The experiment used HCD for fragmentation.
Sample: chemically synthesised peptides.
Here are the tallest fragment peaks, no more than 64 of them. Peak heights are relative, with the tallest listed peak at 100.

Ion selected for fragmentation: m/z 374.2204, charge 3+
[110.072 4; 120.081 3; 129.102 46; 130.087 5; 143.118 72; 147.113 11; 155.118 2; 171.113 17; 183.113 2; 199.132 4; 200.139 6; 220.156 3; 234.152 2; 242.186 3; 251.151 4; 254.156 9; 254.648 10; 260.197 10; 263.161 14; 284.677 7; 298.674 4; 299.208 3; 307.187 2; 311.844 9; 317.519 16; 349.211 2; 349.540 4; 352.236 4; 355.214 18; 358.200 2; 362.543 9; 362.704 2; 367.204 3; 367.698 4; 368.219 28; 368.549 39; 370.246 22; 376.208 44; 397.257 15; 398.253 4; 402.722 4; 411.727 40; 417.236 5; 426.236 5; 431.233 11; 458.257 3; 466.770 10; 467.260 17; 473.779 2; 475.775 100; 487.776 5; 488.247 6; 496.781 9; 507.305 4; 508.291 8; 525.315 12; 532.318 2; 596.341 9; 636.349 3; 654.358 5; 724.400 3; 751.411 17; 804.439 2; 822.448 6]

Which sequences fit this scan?
GLKAPEQHLK - 99%

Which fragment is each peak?
immonium H = 110.07, y1-H2O = 129.10, y1-NH3 = 130.09, a2 = 143.12, y1 = 147.11, b2 = 171.11, y3^2 = 199.13, internal KA = 200.14, b5^2 = 234.15, y2-H2O = 242.19, internal HL = 251.15, y4-NH3^2 = 254.65, y2 = 260.20, y4^2 = 263.16, b6^2 = 298.67, b3 = 299.21, y8^3 = 317.52, b4-H2O = 352.24, y9^3 = 355.21, b7^2 = 362.70, y6-H2O^2 = 367.20, y6-NH3^2 = 367.70, precursor-H2O^3 = 368.22, precursor-NH3^3 = 368.55, b4 = 370.25, y6^2 = 376.21, y3 = 397.26, y7-H2O^2 = 402.72, y7^2 = 411.73, internal KAPE = 426.24, b8^2 = 431.23, y8-H2O^2 = 466.77, y8-NH3^2 = 467.26, y8^2 = 475.78, b9^2 = 487.78, y4-H2O = 507.31, y4-NH3 = 508.29, y4 = 525.32, y9^2 = 532.32, b6 = 596.34, y5-H2O = 636.35, y5 = 654.36, b7 = 724.40, y6 = 751.41, y7-H2O = 804.44, y7 = 822.45